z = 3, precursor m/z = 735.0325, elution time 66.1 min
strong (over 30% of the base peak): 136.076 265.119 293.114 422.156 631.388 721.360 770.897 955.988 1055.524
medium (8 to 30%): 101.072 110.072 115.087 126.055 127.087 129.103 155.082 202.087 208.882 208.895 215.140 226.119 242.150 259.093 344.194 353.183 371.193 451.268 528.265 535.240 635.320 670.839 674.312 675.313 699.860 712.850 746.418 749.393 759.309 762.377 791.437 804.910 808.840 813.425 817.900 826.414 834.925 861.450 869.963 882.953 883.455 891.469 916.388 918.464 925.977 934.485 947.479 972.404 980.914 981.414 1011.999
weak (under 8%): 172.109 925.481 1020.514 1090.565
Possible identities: {"YEELQVTAGR[Deamidated]HGDDLRNTK": "high"}
Modifications: citrullination on R10
Molecular formula: C92H147N29O34
Theoretical neutral mass: 2202.0665 Da
Precursor mass error: +4.1 ppm
Bonds covered: 13 of 18
Order not shown by the fragments: G9-R10, L15-K19
Annotated peaks: 631.39 y5+, 746.42 y6+, 861.45 y7+, 918.46 y8+, 1055.52 y9+, 528.27 y9++, 635.32 y11++, 670.84 y12++, 721.36 y13++, 770.90 y14++, 834.93 y15++, 891.47 y16++, 955.99 y17++, 1020.51 y18++, 293.11 b2+, 422.16 b3+, 535.24 b4+, 129.10 y1-H2O+, 344.19 y3-H2O+, 712.85 y13-NH3++, 826.41 y15-NH3++, 882.95 y16-NH3++, 947.48 y17-NH3++, 1012.00 y18-NH3++, 265.12 a2+, 242.15 internal-LQ, 259.09 internal-EE, 353.18 internal-ELQ-H2O, 371.19 internal-ELQ, 101.07 imm(Q), 110.07 imm(H), 136.08 imm(Y), 883.46 y16-NH3++ isotope

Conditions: Source species: Homo sapiens. Conditions of this sample: material: stimulated saliva; extract: LysC and trypsin digest; method: nano-LC C18 reversed phase, Q Exactive HF, top12 DDA HCD. Digestion protease: trypsin. Fragmentation was done with HCD.